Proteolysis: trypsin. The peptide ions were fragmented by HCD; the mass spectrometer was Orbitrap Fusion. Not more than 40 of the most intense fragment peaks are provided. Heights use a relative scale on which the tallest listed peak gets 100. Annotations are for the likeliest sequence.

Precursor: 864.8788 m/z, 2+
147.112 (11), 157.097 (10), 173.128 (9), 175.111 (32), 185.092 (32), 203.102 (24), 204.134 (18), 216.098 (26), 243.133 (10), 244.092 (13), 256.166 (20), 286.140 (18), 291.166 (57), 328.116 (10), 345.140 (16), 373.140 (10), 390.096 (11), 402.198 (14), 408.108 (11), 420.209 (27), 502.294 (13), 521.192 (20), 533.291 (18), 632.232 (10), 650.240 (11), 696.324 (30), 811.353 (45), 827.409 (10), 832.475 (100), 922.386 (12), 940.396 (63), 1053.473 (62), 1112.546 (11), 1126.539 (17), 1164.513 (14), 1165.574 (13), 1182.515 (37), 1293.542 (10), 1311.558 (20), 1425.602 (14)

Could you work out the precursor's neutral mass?
That works out to 1727.743 Da: (m/z − 1.00728) × 2.

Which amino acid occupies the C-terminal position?
Lysine (K)

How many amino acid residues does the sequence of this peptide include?
Length: 15 residues.

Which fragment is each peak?
mz,ion
940.40,y8+
1053.47,y9+
291.17,y3+
811.35,y7+
1182.52,y10+
175.11,a2+
185.09,b2-H2O+
696.32,y6+
420.21,y4+
216.10,TN internal
203.10,b2+
1311.56,y11+
521.19,LEDM[Dioxidation] internal
286.14,b3-H2O+
204.13,y2+
533.29,y5+
345.14,TNE internal
402.20,y4-H2O+
1164.51,y10-H2O+
1425.60,y12+
244.09,NE internal
922.39,y8-H2O+
408.11,EDM[Dioxidation] internal
147.11,y1+
390.10,EDM[Dioxidation]-H2O internal
1293.54,y11-H2O+
243.13,EL internal

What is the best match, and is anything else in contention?
TTTNEELEDM[Dioxidation]LESGK (highly likely, 90%)